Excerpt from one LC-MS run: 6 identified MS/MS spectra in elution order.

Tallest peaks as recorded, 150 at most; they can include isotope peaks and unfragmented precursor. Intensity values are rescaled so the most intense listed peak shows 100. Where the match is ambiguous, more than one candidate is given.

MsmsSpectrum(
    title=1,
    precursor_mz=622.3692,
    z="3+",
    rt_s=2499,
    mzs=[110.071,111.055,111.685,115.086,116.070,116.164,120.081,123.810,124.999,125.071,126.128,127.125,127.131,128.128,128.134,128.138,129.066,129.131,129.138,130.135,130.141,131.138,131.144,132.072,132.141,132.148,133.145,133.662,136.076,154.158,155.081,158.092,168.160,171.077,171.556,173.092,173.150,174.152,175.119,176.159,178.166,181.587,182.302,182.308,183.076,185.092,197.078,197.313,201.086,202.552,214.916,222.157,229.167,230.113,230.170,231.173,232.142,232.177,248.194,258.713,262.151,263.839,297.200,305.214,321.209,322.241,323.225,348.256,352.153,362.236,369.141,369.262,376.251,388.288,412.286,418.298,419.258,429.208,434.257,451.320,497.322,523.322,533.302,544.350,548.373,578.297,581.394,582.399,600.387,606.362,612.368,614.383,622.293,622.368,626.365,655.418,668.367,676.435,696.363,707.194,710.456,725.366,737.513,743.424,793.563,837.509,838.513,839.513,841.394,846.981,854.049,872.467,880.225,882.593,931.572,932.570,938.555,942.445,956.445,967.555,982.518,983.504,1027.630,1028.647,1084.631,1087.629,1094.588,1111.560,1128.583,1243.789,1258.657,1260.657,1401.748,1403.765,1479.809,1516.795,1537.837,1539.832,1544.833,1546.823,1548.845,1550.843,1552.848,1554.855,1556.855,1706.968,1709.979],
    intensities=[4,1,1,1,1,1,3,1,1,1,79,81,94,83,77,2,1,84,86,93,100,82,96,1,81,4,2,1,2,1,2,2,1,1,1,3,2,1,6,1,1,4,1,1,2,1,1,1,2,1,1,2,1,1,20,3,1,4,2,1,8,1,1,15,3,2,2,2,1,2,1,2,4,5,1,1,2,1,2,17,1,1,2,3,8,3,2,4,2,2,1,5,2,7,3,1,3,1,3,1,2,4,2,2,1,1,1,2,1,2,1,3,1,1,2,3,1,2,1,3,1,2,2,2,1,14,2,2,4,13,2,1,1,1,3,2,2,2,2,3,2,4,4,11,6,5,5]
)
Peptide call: [TMTpro]-K[TMTpro]QQEEYK[TMTpro]
Reliability: strong, 90%
Protein match: Ubiquitin-like modifier-activating enzyme 5 (Uba5, Q8VE47); Taxon: Mus musculus; Stretches of unproven order: none
Peak labels: tag reporter 126.13, tag reporter 127.13, tag reporter 127.13, tag reporter 128.13, tag reporter 128.13, tag reporter 128.14, tag reporter 129.13, tag reporter 129.14, tag reporter 130.14, tag reporter 130.14, tag reporter 131.14, tag reporter 131.14, tag reporter 132.14, tag reporter 132.15, tag reporter 133.15, imm. Y 136.08, whole tag 305.21, b1++ 369.26, y1 451.32, b3++ 497.32, y2 614.38, p+++ 622.37, b5++ 626.37, b1 737.51, y3 743.42, y4 872.47, y5-H2O 982.52, y5-NH3 983.50, y6-NH3 1111.56, y6 1128.58

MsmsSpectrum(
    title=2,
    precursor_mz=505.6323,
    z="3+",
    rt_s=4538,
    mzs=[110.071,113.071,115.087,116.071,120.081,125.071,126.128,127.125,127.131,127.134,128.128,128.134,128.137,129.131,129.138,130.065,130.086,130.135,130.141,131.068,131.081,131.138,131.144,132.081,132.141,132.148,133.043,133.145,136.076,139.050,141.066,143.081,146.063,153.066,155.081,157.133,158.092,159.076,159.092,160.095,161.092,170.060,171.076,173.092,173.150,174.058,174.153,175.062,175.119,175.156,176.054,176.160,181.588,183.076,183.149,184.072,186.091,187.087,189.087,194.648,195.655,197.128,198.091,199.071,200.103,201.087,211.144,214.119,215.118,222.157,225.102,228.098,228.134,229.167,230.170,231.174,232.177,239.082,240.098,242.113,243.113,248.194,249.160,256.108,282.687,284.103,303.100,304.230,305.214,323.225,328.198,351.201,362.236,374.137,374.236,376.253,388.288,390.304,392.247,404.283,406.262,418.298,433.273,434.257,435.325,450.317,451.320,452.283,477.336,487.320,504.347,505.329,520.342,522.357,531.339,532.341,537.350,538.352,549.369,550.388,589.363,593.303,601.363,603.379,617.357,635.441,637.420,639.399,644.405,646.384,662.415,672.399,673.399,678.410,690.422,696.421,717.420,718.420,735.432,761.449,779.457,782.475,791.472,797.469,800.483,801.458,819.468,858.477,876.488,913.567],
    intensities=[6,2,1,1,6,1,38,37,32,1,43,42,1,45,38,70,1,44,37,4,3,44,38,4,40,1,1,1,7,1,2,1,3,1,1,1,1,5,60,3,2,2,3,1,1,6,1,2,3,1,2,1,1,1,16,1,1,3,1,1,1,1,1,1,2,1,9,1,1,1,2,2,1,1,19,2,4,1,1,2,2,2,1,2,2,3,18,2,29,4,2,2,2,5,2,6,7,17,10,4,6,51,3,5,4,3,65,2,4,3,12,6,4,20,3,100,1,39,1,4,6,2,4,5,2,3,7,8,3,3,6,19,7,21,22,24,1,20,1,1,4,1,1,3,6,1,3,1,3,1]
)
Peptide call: [TMTpro]-LNWTGTSK[TMTpro]
Reliability: very strong, 99%
Protein match: Activator of 90 kDa heat shock protein ATPase homolog 1 (Ahsa1, Q8BK64); Taxon: Mus musculus; Stretches of unproven order: none
Peak labels: tag reporter 126.13, tag reporter 127.13, tag reporter 127.13, tag reporter 127.13, tag reporter 128.13, tag reporter 128.13, tag reporter 128.14, tag reporter 129.13, tag reporter 129.14, tag reporter 130.14, tag reporter 130.14, internal TG-CO 131.08, tag reporter 131.14, tag reporter 131.14, tag reporter 132.14, tag reporter 132.15, tag reporter 133.15, internal TG-H2O 141.07, internal TG 159.08, imm. W 159.09, imm. W isotope 160.10, internal TS-CO 161.09, internal TS-H2O 171.08, internal TS 189.09, whole tag 305.21, a1 390.30, b1 418.30, y1 451.32, y2-H2O 520.34, b2 532.34, y2 538.35, y3 639.40, y4-H2O 678.41, a3 690.42, y4 696.42, b3 718.42, y5-H2O 779.46, a4 791.47, y5 797.47, b4-H2O 801.46, b4 819.47, b5-H2O 858.48, b5 876.49

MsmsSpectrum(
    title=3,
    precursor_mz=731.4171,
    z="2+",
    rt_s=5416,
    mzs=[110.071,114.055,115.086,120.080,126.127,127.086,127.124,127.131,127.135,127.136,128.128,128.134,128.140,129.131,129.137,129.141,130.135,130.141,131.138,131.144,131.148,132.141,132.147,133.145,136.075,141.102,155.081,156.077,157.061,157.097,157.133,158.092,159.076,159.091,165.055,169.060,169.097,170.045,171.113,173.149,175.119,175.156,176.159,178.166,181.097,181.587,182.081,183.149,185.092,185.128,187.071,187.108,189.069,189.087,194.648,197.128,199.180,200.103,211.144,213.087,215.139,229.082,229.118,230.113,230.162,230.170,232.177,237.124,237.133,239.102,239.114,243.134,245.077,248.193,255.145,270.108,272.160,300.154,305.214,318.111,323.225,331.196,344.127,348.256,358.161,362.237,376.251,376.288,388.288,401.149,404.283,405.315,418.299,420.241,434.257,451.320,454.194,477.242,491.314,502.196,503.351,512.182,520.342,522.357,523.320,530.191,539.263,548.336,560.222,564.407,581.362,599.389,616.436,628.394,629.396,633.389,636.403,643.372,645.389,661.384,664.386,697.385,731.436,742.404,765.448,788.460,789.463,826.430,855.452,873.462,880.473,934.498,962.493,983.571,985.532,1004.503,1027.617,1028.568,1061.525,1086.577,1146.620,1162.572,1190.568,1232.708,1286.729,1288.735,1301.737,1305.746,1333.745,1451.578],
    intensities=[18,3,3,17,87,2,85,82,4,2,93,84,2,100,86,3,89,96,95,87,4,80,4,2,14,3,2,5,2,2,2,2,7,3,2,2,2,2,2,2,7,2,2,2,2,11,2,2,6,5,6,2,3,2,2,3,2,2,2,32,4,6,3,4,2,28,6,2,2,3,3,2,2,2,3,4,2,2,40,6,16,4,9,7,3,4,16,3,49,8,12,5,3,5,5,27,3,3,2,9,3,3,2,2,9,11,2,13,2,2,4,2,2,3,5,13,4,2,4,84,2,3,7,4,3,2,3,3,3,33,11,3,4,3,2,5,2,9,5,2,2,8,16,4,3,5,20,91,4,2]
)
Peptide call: [TMTpro]-AFLEDMK[TMTpro]
Reliability: strong, 90%
Protein match: THUMP domain-containing protein 1 (Thumpd1, Q99J36); Taxon: Mus musculus; Stretches of unproven order: none
Peak labels: imm. F 120.08, tag reporter 126.13, tag reporter 127.12, tag reporter 127.13, tag reporter 127.14, tag reporter 127.14, tag reporter 128.13, tag reporter 128.13, tag reporter 128.14, tag reporter 129.13, tag reporter 129.14, tag reporter 129.14, tag reporter 130.14, tag reporter 130.14, tag reporter 131.14, tag reporter 131.14, tag reporter 131.15, tag reporter 132.14, tag reporter 132.15, tag reporter 133.15, whole tag 305.21, a1 348.26, b1 376.25, y1 451.32, b2 523.32, b3 636.40, y3 697.39, b4 765.45, y4 826.43, b5 880.47, y6 1086.58

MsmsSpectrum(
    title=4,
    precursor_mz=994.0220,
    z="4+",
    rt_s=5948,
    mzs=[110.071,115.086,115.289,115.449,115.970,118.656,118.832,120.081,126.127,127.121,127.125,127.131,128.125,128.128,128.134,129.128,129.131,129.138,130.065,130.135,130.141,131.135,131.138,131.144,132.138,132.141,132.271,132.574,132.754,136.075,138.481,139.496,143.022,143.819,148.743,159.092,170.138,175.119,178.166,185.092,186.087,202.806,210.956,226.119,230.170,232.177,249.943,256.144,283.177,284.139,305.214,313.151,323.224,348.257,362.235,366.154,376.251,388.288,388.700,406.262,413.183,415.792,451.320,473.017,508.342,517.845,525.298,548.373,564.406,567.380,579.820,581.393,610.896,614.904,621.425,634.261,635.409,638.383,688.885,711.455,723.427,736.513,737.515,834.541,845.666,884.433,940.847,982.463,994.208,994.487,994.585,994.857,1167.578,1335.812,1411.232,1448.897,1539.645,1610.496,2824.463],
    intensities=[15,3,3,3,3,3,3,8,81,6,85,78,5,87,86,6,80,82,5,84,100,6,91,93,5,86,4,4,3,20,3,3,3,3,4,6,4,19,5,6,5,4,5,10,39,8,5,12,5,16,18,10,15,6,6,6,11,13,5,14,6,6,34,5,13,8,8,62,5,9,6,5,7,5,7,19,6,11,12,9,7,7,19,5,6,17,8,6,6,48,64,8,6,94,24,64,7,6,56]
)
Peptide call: [TMTpro]-K[TMTpro]PSLVSDLPWEGASPQSPSFSGSEDSGSPK[TMTpro]
Reliability: strong, 90%
Protein match: Beta-2-syntrophin (Sntb2, Q61235); Taxon: Mus musculus; Stretches of unproven order: P2-L4, P9-S21, G22-G27
Peak labels: imm. F 120.08, tag reporter 126.13, tag reporter 127.12, tag reporter 127.13, tag reporter 127.13, tag reporter 128.13, tag reporter 128.13, tag reporter 128.13, tag reporter 129.13, tag reporter 129.13, tag reporter 129.14, tag reporter 130.14, tag reporter 130.14, tag reporter 131.14, tag reporter 131.14, tag reporter 131.14, tag reporter 132.14, tag reporter 132.14, imm. W 159.09, whole tag 305.21, internal SPQ 313.15, internal PWE 413.18, y1 451.32, b4++ 517.85, y2 548.37, b5++ 567.38, b6++ 610.90, y3 635.41, b1 737.52, y9 1167.58, b7 1335.81, b8 1448.90

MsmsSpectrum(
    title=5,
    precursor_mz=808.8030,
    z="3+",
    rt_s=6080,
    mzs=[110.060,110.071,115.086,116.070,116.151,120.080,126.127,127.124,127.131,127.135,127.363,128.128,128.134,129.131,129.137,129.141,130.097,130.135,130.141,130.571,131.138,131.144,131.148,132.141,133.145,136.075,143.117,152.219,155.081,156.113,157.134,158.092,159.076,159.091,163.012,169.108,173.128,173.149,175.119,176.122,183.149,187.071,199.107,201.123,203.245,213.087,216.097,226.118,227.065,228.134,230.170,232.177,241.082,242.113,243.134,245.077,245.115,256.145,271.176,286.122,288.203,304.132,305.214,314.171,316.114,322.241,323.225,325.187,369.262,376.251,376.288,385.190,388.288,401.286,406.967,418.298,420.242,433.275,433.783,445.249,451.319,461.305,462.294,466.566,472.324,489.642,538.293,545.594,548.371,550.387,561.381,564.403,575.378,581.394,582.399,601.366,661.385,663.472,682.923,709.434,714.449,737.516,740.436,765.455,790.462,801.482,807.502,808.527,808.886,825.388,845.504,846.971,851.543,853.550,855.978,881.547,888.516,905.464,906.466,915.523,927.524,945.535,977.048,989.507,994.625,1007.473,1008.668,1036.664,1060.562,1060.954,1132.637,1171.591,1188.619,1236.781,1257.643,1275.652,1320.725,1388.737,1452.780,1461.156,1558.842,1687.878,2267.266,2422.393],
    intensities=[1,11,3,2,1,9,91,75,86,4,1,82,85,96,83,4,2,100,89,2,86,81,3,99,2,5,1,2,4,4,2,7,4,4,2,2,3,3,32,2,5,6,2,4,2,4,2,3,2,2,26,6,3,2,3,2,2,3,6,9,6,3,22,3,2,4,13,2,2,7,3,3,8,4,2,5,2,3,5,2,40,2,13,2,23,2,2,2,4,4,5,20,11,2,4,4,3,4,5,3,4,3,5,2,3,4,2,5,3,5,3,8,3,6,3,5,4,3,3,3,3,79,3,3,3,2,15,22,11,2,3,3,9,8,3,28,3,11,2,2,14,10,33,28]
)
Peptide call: [TMTpro]-K[TMTpro]EGLISQDGSSLEALLR
Reliability: very strong, 99%
Protein match: Zinc finger protein ubi-d4 (Dpf2, Q61103); Taxon: Mus musculus; Stretches of unproven order: none
Peak labels: tag reporter 126.13, tag reporter 127.12, tag reporter 127.13, tag reporter 127.14, tag reporter 128.13, tag reporter 128.13, tag reporter 129.13, tag reporter 129.14, tag reporter 129.14, tag reporter 130.14, tag reporter 130.14, tag reporter 131.14, tag reporter 131.14, tag reporter 131.15, tag reporter 132.14, tag reporter 133.15, y1-NH3 158.09, internal EG-CO 159.08, internal IS-CO 173.13, y1 175.12, y1 isotope 176.12, internal EG 187.07, internal IS 201.12, internal SQ 216.10, internal LE 243.13, y2-NH3 271.18, y2 288.20, whole tag 305.21, internal LEA 314.17, b1++ 369.26, y3 401.29, b2++ 433.78, b3++ 462.29, y4 472.32, b5++ 575.38, y5 601.37, b7++ 682.92, y6 714.45, b1 737.52, b8++ 740.44, y7 801.48, b11-H2O++ 846.97, b11++ 855.98, y8 888.52, y9-H2O 927.52, y9 945.54, b13++ 977.05, a4 1008.67, b4 1036.66, y10 1060.56, y11-NH3 1171.59, y11 1188.62, b6 1236.78, y12-H2O 1257.64, y12 1275.65, y13 1388.74, y15 1558.84, y16 1687.88

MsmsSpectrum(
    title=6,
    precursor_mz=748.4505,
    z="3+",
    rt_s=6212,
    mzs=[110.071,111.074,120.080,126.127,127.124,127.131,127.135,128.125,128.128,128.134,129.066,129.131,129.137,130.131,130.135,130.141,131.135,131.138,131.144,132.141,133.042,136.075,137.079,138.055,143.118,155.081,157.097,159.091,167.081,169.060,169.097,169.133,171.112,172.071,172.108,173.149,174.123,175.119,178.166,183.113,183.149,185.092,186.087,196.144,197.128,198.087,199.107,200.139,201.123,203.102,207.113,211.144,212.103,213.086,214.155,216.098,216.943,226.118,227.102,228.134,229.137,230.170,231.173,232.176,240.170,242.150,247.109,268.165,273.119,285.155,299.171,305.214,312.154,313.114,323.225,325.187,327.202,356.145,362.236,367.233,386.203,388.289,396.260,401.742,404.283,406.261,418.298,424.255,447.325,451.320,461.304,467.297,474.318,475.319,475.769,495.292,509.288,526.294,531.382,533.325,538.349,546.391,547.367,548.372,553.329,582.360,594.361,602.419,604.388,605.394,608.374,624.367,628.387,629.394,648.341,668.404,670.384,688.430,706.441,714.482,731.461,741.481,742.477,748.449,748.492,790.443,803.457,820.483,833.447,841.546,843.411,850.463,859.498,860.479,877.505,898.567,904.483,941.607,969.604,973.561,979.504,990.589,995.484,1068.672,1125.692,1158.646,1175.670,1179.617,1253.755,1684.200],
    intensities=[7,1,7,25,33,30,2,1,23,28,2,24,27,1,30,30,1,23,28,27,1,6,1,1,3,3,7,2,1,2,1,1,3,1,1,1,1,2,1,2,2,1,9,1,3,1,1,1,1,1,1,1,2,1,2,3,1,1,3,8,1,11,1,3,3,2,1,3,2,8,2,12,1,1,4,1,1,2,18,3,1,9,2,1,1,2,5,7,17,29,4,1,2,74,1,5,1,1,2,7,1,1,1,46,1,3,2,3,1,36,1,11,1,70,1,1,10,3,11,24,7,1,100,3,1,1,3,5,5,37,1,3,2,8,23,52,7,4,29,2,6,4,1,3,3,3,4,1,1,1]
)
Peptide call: [TMTpro]-GIPGIVGAVGQIGNTGPK[TMTpro]
Reliability: very strong, 99%
Protein match: Collagen alpha-2(IX) chain (Col9a2, Q07643); Taxon: Mus musculus; Stretches of unproven order: P3-G4
Peak labels: tag reporter 126.13, tag reporter 127.12, tag reporter 127.13, tag reporter 127.14, tag reporter 128.13, tag reporter 128.13, tag reporter 128.13, internal GA 129.07, tag reporter 129.13, tag reporter 129.14, tag reporter 130.13, tag reporter 130.14, tag reporter 130.14, tag reporter 131.14, tag reporter 131.14, tag reporter 131.14, tag reporter 132.14, internal GI-CO 143.12, internal PG 155.08, internal VG 157.10, internal GI 171.11, internal GN 172.07, internal IP-CO 183.15, internal GQ 186.09, internal NT-H2O 198.09, internal IP 211.14, internal QI-CO 214.16, internal NT 216.10, internal VGA 228.13, internal VGA isotope 229.14, internal QI 242.15, internal IPG 268.17, internal GNT 273.12, internal VGQ 285.16, internal GQI 299.17, whole tag 305.21, internal GIVG 327.20, b1 362.24, internal PGIV 367.23, internal IGNT 386.20, y5-H2O++ 401.74, internal PGIVG 424.26, a2 447.33, y1 451.32, b2 475.32, internal PGIVGA 495.29, y2 548.37, y3 605.39, b4 629.39, y4-H2O 688.43, y4 706.44, a5 714.48, b5 742.48, p+++ 748.45, y5-NH3 803.46, y5 820.48, b6 841.55, y6-H2O 859.50, y6-NH3 860.48, y6 877.51, b7 898.57, a8 941.61, b8 969.60, y7-NH3 973.56, y7 990.59, b9 1068.67, b10 1125.69, y9-NH3 1158.65, y9 1175.67, b11 1253.76

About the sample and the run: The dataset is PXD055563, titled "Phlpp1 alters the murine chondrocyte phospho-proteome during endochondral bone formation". The sample originates from Mus musculus. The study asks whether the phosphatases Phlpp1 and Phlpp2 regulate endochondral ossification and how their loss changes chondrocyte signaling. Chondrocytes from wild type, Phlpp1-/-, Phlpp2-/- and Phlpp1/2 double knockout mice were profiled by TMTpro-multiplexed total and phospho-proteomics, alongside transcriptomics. The sample: material: chondrocytes; extract: total protein (unenriched); fraction: 08. The enzyme used for digestion was trypsin. Acquisition was done on Orbitrap Fusion Lumos.